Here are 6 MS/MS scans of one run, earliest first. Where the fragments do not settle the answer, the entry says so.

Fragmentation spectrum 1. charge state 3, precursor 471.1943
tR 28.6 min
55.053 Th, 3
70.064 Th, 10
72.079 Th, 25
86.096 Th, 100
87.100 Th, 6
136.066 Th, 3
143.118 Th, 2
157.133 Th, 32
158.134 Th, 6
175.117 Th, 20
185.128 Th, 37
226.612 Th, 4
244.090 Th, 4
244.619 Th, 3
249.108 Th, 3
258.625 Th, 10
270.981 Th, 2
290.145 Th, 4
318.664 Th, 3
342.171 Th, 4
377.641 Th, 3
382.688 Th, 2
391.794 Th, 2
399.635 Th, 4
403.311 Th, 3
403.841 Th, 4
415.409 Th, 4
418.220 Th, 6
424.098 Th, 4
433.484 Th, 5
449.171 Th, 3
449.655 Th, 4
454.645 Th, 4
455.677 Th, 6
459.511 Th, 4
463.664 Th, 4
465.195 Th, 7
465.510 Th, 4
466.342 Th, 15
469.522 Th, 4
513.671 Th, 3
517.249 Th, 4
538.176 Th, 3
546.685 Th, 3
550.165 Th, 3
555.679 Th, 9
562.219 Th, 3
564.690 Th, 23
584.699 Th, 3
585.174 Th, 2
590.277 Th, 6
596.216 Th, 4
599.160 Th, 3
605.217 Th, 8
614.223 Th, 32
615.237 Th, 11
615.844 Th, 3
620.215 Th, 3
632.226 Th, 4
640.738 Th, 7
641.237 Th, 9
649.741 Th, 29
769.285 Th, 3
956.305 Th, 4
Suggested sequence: LAVSDEENPEDR with a calcium ion in place of two protons (+37.947 Da) (unlocalised), 0.90
Peak identities: 175.117 (y1) | 290.145 (y2) | 258.625 (y4²⁺) | 463.664 (y7²⁺) | 564.690 (y9²⁺) | 614.223 (y10²⁺) | 649.741 (y11²⁺) | 185.128 (b2) | 555.679 (y9-H2O²⁺) | 605.217 (y10-H2O²⁺) | 640.738 (y11-H2O²⁺) | 157.133 (a2) | 244.090 (int EN) | 70.064 (imm P) | 72.079 (imm V) | 86.096 (imm L/I) | 87.100 (imm L/I isotope) | 641.237 (y11-H2O²⁺ isotope)

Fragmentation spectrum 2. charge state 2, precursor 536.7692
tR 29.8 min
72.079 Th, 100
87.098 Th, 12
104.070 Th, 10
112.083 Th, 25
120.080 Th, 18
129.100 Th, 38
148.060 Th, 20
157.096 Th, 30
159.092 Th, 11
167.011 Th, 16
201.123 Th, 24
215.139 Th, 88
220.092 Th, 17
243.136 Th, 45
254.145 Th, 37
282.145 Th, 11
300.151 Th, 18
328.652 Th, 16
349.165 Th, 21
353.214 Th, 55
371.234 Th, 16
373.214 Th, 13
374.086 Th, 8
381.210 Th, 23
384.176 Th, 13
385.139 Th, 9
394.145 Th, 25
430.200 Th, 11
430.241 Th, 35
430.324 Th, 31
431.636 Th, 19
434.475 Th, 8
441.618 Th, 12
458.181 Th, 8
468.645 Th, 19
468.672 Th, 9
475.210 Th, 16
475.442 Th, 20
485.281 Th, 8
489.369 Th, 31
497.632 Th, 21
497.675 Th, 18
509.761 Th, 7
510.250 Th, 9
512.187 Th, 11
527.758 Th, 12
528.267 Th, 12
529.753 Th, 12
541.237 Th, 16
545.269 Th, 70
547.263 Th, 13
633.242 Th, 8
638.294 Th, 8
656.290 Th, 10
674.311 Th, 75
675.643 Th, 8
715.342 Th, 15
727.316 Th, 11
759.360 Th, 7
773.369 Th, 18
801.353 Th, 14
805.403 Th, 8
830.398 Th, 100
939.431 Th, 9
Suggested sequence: EIGVEDGTRP, 0.99
Modified residues: none; Bond coverage: 7 of 9
Peak identities: 373.214 (y3) | 430.241 (y4) | 545.269 (y5) | 674.311 (y6) | 773.369 (y7) | 830.398 (y8) | 243.136 (b2) | 300.151 (b3) | 528.267 (b5) | 801.353 (b8) | 656.290 (y6-H2O) | 328.652 (y6-H2O²⁺) | 282.145 (b3-H2O) | 381.210 (b4-H2O) | 510.250 (b5-H2O) | 215.139 (a2) | 527.758 (precursor-H2O²⁺) | 157.096 (int GV) | 72.079 (imm V)

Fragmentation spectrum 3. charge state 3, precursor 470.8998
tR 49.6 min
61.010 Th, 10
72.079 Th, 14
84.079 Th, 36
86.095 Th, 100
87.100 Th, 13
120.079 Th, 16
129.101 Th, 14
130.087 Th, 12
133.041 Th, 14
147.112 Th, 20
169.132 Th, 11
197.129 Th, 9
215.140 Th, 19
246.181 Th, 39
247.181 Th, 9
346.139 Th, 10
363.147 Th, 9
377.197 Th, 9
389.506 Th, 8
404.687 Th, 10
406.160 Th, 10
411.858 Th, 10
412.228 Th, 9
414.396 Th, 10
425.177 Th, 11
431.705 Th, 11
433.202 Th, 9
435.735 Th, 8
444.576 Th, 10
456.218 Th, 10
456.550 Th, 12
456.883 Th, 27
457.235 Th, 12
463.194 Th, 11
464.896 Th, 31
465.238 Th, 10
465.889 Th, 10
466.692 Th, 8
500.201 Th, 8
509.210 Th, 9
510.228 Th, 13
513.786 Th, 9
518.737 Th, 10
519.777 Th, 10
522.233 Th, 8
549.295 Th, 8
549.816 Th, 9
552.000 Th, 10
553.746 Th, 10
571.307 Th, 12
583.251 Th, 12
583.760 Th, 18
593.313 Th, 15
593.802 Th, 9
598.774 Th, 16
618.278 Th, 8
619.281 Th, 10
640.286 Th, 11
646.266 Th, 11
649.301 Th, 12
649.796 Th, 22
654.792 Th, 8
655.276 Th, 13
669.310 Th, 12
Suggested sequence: not identified

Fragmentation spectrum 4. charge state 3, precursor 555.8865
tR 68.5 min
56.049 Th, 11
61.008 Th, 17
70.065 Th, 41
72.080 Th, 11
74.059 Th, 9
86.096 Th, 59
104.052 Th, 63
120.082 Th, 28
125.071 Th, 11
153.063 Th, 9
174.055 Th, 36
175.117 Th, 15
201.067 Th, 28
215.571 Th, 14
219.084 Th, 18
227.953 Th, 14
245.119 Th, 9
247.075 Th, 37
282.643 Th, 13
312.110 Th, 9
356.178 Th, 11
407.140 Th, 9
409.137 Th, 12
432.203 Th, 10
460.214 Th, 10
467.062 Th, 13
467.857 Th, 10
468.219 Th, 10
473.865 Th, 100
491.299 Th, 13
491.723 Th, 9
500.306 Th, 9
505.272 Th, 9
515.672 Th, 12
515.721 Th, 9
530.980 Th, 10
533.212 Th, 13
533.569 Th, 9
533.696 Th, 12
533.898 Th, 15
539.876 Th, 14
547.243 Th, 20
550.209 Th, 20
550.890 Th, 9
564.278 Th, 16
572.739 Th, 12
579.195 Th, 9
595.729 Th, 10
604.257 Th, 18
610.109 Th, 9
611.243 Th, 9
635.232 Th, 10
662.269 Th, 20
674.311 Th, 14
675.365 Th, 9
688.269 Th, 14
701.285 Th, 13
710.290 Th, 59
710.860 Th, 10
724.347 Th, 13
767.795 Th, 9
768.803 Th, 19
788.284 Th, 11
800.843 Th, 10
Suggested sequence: MDPDDELTFPYER, carrying a calcium ion in place of two protons (+37.947 Da) at an undetermined site, 0.90
Peak identities: 175.117 (y1) | 564.278 (y4) | 282.643 (y4²⁺) | 356.178 (y5²⁺) | 604.257 (y9²⁺) | 710.290 (y11²⁺) | 473.865 (y11³⁺) | 767.795 (y12²⁺) | 247.075 (b2) | 547.243 (y4-NH3) | 595.729 (y9-NH3²⁺) | 701.285 (y11-H2O²⁺) | 219.084 (a2) | 550.209 (precursor-NH3³⁺) | 70.065 (imm P) | 74.059 (imm T) | 86.096 (imm L/I) | 104.052 (imm M) | 120.082 (imm F)

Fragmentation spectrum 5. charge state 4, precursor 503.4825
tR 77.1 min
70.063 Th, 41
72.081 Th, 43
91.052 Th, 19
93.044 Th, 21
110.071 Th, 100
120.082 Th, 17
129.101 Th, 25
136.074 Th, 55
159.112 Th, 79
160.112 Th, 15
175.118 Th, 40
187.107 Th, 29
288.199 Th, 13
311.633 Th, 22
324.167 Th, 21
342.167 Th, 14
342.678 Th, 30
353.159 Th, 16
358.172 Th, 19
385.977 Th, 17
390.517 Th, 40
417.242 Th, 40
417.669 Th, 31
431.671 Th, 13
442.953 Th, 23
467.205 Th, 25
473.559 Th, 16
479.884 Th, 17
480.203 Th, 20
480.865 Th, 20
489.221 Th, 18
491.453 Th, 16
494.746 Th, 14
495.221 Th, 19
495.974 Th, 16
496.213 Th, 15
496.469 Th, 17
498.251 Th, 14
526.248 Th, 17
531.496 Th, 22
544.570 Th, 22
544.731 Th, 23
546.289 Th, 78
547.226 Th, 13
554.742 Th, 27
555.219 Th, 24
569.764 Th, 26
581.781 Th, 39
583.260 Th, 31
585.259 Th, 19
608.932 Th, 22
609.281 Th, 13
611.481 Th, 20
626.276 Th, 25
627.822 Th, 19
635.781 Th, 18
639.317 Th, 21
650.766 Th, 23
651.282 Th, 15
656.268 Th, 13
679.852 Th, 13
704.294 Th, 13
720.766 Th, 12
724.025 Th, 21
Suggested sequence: SVPPWQEVGFYHEELR with a calcium ion in place of two protons (+37.947 Da) (unlocalised), 0.30
Peak identities: 175.118 (y1) | 288.199 (y2) | 417.242 (y3) | 546.289 (y4) | 608.932 (y14³⁺) | 187.107 (b2) | 159.112 (a2) | 70.063 (imm P) | 72.081 (imm V) | 110.071 (imm H) | 120.082 (imm F) | 136.074 (imm Y)

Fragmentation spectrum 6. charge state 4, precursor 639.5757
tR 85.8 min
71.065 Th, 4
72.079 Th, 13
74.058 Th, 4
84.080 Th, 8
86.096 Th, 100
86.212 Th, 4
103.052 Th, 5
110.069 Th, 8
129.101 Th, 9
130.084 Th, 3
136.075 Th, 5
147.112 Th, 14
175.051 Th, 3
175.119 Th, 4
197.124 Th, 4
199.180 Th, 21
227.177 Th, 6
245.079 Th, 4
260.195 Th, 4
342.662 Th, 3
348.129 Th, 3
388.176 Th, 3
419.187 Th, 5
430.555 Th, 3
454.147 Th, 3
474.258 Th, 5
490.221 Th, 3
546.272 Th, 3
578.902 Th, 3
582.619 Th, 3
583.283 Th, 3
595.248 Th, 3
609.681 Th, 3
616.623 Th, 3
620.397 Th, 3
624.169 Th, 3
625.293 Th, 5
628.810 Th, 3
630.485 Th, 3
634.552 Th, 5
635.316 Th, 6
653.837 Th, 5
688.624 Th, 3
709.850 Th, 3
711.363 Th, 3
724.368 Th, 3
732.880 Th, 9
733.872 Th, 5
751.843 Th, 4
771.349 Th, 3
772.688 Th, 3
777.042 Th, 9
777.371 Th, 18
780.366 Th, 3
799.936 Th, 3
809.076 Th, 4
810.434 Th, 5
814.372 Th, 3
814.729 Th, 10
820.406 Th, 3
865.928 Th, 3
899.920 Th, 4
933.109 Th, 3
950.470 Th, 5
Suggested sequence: IIDEADAVILGTPVYHGSYSGVLK with a calcium ion in place of two protons (+37.947 Da) (unlocalised), 0.40
Peak identities: 147.112 (y1) | 260.195 (y2) | 810.434 (y8) | 474.258 (y9²⁺) | 653.837 (y12²⁺) | 732.880 (y14²⁺) | 777.042 (y22³⁺) | 814.729 (y23³⁺) | 227.177 (b2) | 129.101 (y1-H2O) | 130.084 (y1-NH3) | 724.368 (y14-NH3²⁺) | 199.180 (a2) | 635.316 (precursor-NH3⁴⁺) | 72.079 (imm V) | 84.080 (imm K-NH3) | 86.096 (imm L/I) | 110.069 (imm H) | 136.075 (imm Y) | 777.371 (y22³⁺ isotope)

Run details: The sample was obtained from Haloferax mediterranei ATCC 33500. Sample conditions: strain: R-4 (ATCC 33500); material: membrane fraction (detergent micelles); genotype: wild type; treatment: anaerobic with 50 mM nitrate (denitrifying); time: 6 days anaerobic incubation; medium: 20% salt water with 0.5% yeast extract; extract: Triton X-100 solubilised membrane proteins; method: reversed-phase peptide LC, positive ESI QTOF, Auto MS/MS. Enzymatic digestion was performed using trypsin. Fragmentation = CID.